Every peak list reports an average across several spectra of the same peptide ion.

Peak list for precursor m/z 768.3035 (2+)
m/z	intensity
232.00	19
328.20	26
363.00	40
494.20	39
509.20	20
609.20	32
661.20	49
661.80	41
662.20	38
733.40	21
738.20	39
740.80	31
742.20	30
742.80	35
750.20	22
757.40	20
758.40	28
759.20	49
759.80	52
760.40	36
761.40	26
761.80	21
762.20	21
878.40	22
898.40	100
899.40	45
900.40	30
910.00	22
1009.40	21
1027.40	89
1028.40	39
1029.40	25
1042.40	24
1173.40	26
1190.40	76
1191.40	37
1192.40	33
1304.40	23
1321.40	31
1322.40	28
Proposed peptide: ITMYEC(cam)EDMMGR
Estimated probability: 0.99
Share of listed intensity explained: 61% | Backbone bonds with an ion: 9 of 11 | Residues whose order the peaks leave open: I1-T2, G11-R12
Peaks accounted for:
y2 +GR	232.00
y3 +M	363.00
y4 +M	494.20
y5 +D	609.20
y6 +E	738.20
y7 +C(cam)	898.40
y8 +E	1027.40
y9 +Y	1190.40
y10 +M	1321.40
y10^2+	661.20
b4	509.20
b8	1042.40
b9 +M	1173.40
b10 +M	1304.40
y8-18	1009.40
b3-18	328.20
p-18^2+	759.20
y7 13C	899.40
y8 13C	1028.40
y9 13C	1191.40
y10 13C	1322.40

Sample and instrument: Sample from Danio rerio. Tandem mass spectra were obtained by CID. Low-resolution MS/MS; allow 0.5 m/z on fragment masses.